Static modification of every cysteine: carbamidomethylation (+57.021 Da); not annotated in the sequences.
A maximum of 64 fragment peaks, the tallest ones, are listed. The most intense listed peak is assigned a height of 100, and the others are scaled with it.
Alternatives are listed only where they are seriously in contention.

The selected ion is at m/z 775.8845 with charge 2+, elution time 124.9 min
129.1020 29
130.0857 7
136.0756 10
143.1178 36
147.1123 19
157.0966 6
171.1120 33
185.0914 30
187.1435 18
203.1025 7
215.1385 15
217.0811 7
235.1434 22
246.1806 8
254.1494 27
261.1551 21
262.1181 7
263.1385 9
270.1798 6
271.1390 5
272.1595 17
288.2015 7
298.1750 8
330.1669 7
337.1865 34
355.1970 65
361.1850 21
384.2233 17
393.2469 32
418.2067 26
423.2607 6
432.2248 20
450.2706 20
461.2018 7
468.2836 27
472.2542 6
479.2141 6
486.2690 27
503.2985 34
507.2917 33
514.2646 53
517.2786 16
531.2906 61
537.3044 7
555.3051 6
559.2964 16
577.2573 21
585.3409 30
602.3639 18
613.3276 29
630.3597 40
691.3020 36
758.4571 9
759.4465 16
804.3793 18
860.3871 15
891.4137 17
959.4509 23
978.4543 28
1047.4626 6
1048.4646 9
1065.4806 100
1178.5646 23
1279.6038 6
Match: GLTTLSSSLNSNDNK [confident, 99%]
Modified residues: none
Mass error: -2.5 ppm
Matched intensity: 41%
Cleavages seen: 11 of 14
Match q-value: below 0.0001
Order not fixed by the main ion series: G1-L2, S11-D13
Peak labels: 129.1020 -> y1-H2O, 130.0857 -> y1-NH3, 143.1178 -> a2, 147.1123 -> y1, 171.1120 -> b2, 254.1494 -> b3-H2O, 261.1551 -> y2, 272.1595 -> b3, 355.1970 -> b4-H2O, 468.2836 -> b5-H2O, 555.3051 -> b6-H2O, 577.2573 -> y5, 691.3020 -> y6, 804.3793 -> y7, 891.4137 -> y8, 978.4543 -> y9, 1047.4626 -> y10-H2O, 1048.4646 -> y10-NH3, 1065.4806 -> y10, 1178.5646 -> y11, 1279.6038 -> y12

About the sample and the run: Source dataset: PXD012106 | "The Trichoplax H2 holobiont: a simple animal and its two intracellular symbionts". The sample was prepared from Trichoplax sp. H2. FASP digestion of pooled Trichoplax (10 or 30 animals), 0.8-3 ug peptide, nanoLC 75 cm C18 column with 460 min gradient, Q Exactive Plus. Sample details: material: whole animals. The enzyme used for digestion was trypsin. Precursor fragmentation: HCD.